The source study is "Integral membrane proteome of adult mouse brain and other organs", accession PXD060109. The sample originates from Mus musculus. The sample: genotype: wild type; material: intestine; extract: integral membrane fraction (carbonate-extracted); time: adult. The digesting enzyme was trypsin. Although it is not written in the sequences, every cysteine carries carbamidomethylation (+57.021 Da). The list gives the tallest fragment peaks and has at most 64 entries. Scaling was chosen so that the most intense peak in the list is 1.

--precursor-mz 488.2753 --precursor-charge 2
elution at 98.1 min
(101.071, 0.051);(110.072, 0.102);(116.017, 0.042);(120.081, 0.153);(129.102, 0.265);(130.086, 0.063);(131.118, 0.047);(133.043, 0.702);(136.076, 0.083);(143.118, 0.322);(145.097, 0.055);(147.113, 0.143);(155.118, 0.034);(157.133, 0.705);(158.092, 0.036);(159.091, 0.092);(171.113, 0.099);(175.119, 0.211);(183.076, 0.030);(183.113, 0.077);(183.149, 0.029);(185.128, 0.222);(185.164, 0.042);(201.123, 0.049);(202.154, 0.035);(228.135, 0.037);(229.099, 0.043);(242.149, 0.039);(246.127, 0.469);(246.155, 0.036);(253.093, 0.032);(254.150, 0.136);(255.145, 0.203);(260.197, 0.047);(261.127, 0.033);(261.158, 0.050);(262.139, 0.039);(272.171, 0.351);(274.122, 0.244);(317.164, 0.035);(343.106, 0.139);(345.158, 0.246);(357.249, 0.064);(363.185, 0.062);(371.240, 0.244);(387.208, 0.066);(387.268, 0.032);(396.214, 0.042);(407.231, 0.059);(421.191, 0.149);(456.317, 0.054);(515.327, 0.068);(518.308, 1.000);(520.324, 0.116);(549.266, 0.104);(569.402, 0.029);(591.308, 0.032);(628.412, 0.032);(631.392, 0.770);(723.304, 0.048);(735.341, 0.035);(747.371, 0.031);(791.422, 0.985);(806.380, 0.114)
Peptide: ALCLFVPR
Conf.: very high, 99%
Other candidates: none close
Mods: only the fixed ones; Error: -1.1 ppm; Share of listed intensity explained: 69%; Cleavages seen: 6 of 7; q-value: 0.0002
Peak identities:
y_4	518.308
y_6	791.422
y_5	631.392
a_2	157.133
C(cam) immonium	133.043
int. LC-CO	246.127
y_2	272.171
b_3	345.158
int. LC	274.122
y_3	371.240
b_2	185.128
y_1	175.119
y_2-NH3	255.145
F immonium	120.081
int. CLF	421.191
int. LCL	387.208
int. LF	261.158
y_6++	396.214
y_1-NH3	158.092
a_3	317.164
Another precursor seems to contribute: GIAWWTDK, 2+, precursor 488.75. Ions: y_1 147.113, b_2 171.113, b_3 242.149, y_2 262.139, y_3 363.185, y_4 549.266, y_5 735.341, y_6 806.380